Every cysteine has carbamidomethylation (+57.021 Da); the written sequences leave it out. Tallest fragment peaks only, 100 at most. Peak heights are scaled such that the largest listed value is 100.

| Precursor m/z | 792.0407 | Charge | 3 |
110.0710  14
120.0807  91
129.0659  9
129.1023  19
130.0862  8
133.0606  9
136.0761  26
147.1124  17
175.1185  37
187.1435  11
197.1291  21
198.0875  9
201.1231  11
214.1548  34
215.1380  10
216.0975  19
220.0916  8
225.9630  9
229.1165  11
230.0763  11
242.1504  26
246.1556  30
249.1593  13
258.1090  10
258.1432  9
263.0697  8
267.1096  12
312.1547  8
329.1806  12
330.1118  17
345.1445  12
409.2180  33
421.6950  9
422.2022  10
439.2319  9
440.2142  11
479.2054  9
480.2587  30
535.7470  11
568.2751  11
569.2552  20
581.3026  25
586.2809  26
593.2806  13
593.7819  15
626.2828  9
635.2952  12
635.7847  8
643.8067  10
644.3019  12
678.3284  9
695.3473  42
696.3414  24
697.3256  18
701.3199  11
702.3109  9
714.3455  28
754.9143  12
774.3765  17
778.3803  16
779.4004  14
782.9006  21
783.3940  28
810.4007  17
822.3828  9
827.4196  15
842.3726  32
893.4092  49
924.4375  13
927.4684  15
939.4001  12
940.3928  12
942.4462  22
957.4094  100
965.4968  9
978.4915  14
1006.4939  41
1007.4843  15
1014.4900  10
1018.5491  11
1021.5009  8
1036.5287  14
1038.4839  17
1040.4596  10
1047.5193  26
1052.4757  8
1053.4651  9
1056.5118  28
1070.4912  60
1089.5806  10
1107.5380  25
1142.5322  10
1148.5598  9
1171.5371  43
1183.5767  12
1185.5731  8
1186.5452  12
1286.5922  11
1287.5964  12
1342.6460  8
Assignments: 120.08 (immonium F), 136.08 (immonium Y), 175.12 (y1), 187.14 (int TL-CO), 197.13 (int TL-H2O), 198.09 (int SQ-H2O), 201.12 (int LS), 214.15 (a2), 215.14 (int TL), 216.10 (int SQ), 229.12 (int LD), 230.08 (int DN), 242.15 (b2), 246.16 (y2), 258.11 (int QE), 263.07 (int DM[Oxidation]), 312.15 (b3-NH3), 329.18 (b3), 409.22 (y3), 421.70 (y7^2), 439.23 (b4-H2O), 440.21 (b4-NH3), 479.21 (y8^2), 480.26 (y4), 535.75 (y9^2), 568.28 (b5-H2O), 569.26 (b5-NH3), 581.30 (y5), 586.28 (b5), 678.33 (y6-NH3), 695.35 (y6), 696.34 (b6-H2O), 697.33 (b6-NH3), 714.35 (b6), 778.38 (y7-CH4SO), 810.40 (b7-NH3), 822.38 (y14-NH3^2), 827.42 (b7), 842.37 (y7), 893.41 (y8-CH4SO), 924.44 (b8-H2O), 939.40 (y8-H2O), 940.39 (y8-NH3), 942.45 (b8), 957.41 (y8), 1006.49 (y9-CH4SO), 1038.48 (b9-H2O), 1052.48 (y9-H2O), 1053.47 (y9-NH3), 1056.51 (b9), 1070.49 (y9), 1107.54 (y10-CH4SO), 1171.54 (y10), 1186.55 (b10-NH3), 1286.59 (b11-H2O), 1287.60 (b11-NH3)
Potential peptides:
1) QLSQEQLDNFTLDM[Oxidation]NTAYAR, near certain
PTMs: oxidation on M14
Calculated monoisotopic mass: 2373.0907 Da
Error: +4.0 ppm
Matched intensity: 70%
Backbone bonds with an ion: 17 of 19
Neutral mass: 2373.100 Da
Order taken from the database: Q1-L2, Q4-E5

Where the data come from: Organism(s): Scophthalmus maximus. Sample details: material: liver lipid droplets; time: 48 hours post-injection; treatment: PBS injection (control). Enzyme: trypsin. Instrument used: Q Exactive HF. Fragmentation used: HCD.